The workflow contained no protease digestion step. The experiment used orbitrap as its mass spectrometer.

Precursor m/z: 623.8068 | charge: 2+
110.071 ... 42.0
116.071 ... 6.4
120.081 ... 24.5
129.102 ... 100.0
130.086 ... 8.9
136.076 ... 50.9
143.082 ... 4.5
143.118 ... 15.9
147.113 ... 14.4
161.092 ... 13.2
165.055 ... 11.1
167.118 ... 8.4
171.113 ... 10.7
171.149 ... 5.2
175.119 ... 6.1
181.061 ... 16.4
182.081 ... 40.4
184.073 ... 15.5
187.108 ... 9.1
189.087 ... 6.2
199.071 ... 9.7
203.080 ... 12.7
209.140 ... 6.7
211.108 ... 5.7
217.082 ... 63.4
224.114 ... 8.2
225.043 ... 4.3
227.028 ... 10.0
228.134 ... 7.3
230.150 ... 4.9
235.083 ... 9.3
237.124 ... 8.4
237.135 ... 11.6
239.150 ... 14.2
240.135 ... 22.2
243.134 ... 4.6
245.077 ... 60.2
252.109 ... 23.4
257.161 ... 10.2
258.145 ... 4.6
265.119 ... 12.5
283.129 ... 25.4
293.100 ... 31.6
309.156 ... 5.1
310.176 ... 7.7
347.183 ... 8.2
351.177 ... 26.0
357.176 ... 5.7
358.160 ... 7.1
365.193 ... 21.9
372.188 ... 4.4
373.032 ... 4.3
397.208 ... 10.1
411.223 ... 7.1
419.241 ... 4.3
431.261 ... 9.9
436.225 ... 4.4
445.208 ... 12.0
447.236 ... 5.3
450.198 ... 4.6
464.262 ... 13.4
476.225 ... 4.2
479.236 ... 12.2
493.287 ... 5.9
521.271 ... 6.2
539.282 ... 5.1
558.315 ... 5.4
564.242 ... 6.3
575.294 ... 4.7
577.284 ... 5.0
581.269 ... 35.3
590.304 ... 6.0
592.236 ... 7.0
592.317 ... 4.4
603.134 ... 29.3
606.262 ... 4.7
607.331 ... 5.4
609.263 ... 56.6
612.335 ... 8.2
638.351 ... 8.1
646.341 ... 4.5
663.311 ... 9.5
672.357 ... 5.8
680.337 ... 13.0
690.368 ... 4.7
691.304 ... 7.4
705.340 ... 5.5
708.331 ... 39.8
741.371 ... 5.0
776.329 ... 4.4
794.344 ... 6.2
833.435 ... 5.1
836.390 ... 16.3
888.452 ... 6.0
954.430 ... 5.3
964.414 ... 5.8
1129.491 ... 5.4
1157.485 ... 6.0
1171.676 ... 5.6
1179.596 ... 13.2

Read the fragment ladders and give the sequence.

The precursor is at m/z 623.8068, its charge is 2+, and its neutral mass is 1245.599 Da.

y series, reading in from the C-terminus, initial value water plus a proton (19.018):
y1 182.081: +163.063 = Y
y2 283.129: +101.048 = T
y3 411.223: +128.094 = K
y4 539.282: +128.059 = Q
y5 638.351: +99.069 = V
Difference between MH+ and the last y ion: 608.26 = an unassigned stretch

b ions in order from the N-terminus, measured from a proton (1.007):
b2 245.077: +244.070 = a gap that may be D + E, or M(+15.99) + P (this step gives no order)
b3 358.160: +113.083 = L/I
b5 609.263: +251.103 = a gap that may be H + N (this step gives no order)
b6 708.331: +99.068 = V
b7 836.390: +128.059 = Q
Subtract the last b ion from the whole peptide (MH+, less water): 392.21 = an unassigned stretch

That gives (244.070 Da)L(251.103 Da)VQKTY; these steps do not settle the rest. L is written for L/I.

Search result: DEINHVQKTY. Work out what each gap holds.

- DE: calculated 244.070, observed 244.070
- NH: calculated 251.102, observed 251.103
The whole peptide comes to 1245.599 Da, against 1245.599 measured.

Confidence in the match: 0.99
Assigned peaks: {"H immonium": 110.071, "Y immonium": 136.076, "y1": 182.081, "a2": 217.082, "b2": 245.077, "y2-H2O": 265.119, "y2": 283.129, "NHV internal": 351.177, "EIN internal": 357.176, "b3": 358.160, "INH internal": 365.193, "y3": 411.223, "y7-H2O++": 436.225, "INHV internal": 464.262, "NHVQ internal": 479.236, "HVQK internal": 493.287, "y4-H2O": 521.271, "y4": 539.282, "a5": 581.269, "b5-NH3": 592.236, "b5": 609.263, "y5": 638.351, "a6": 680.337, "b6-NH3": 691.304, "b6": 708.331, "b7": 836.390}